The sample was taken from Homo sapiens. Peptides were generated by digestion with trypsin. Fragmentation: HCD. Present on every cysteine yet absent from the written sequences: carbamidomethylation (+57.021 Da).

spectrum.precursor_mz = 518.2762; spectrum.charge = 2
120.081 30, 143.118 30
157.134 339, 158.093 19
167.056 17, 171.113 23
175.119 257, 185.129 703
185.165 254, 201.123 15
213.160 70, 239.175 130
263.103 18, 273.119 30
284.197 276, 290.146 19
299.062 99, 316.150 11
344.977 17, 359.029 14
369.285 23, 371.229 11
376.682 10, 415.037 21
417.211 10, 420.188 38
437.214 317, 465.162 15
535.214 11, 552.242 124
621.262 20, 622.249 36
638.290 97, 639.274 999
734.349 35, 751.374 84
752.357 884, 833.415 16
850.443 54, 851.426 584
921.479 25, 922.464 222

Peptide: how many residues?
The peptide has 9 residues.

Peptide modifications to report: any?
Yes, the peptide bears deamidation on N6.

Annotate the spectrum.
y1 175.119, y2 290.146, y3 437.214, y4 552.242, y5 639.274, y6 752.357, y6++ 376.682, y7 851.426, y8 922.464, b2 185.129, b3 284.197, y1-NH3 158.093, y2-NH3 273.119, y3-NH3 420.188, y4-NH3 535.214, y5-H2O 621.262, y5-NH3 622.249, y6-H2O 734.349, y7-H2O 833.415, y7-H2O++ 417.211, a2 157.134, int. AV-CO 143.118, int. AV 171.113, int. VI-CO 185.165, int. IS 201.123, int. VI 213.160, int. N(deam)F 263.103, int. ISN(deam) 316.150, int. AVIS 371.229, int. SN(deam)FD 465.162, immonium F 120.081

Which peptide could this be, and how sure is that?
* LAVISN(deam)FDR (high)

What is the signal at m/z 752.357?
The peak at m/z 752.357 belongs to y6, i.e. the last 6 residues (ISNFDR), charge 1+.

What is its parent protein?
Haloacid dehalogenase-like hydrolase domain-containing protein 3 (HDHD3, Q9BSH5), residues 131 to 139.